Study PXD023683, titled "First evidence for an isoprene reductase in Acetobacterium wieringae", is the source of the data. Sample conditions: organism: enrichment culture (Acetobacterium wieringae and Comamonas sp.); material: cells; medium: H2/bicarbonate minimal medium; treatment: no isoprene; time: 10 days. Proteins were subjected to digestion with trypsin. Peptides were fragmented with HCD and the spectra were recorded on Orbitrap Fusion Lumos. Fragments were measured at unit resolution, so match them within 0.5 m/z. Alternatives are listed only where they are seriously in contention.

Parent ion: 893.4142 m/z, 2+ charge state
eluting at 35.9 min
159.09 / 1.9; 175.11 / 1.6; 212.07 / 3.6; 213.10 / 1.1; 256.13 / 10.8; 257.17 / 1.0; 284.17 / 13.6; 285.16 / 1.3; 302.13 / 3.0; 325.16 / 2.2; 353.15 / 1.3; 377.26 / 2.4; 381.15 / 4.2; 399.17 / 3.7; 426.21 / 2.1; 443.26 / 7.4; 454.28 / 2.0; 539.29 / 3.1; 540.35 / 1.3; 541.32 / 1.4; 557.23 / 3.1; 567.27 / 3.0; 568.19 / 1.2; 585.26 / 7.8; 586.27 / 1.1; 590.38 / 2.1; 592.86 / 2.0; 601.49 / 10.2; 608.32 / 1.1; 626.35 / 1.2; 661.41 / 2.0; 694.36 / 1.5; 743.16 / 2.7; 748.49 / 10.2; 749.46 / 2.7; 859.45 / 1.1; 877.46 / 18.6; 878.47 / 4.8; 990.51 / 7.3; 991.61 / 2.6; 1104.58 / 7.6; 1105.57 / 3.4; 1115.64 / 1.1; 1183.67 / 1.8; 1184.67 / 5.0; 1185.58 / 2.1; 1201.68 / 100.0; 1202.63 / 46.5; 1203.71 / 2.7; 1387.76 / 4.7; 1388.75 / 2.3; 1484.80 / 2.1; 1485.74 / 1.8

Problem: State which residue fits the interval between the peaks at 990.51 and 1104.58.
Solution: The spacing comes out at 114.07. That corresponds to asparagine (N), residue mass 114.04.

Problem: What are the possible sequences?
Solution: EGDPWPNIESANVAMR
Probability correct: 99%
Alternative assignments: none

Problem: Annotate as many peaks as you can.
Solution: 175.11: y1 | 377.26: y3 | 590.38: y5 | 661.41: y6 | 748.49: y7 | 877.46: y8 | 990.51: y9 | 1104.58: y10 | 1201.68: y11 | 601.49: y11^2+ | 1387.76: y12 | 1484.80: y13 | 743.16: y13^2+ | 302.13: b3 | 399.17: b4 | 585.26: b5 | 859.45: y8-H2O | 1183.67: y11-H2O | 1184.67: y11-NH3 | 284.17: b3-H2O | 381.15: b4-H2O | 567.27: b5-H2O | 557.23: a5 | 568.19: b5-H2O M+1 | 586.27: b5 M+1 | 749.46: y7 M+1 | 878.47: y8 M+1 | 991.61: y9 M+1 | 1105.57: y10 M+1 | 1185.58: y11-NH3 M+1 | 1202.63: y11 M+1 | 1388.75: y12 M+1 | 1485.74: y13 M+1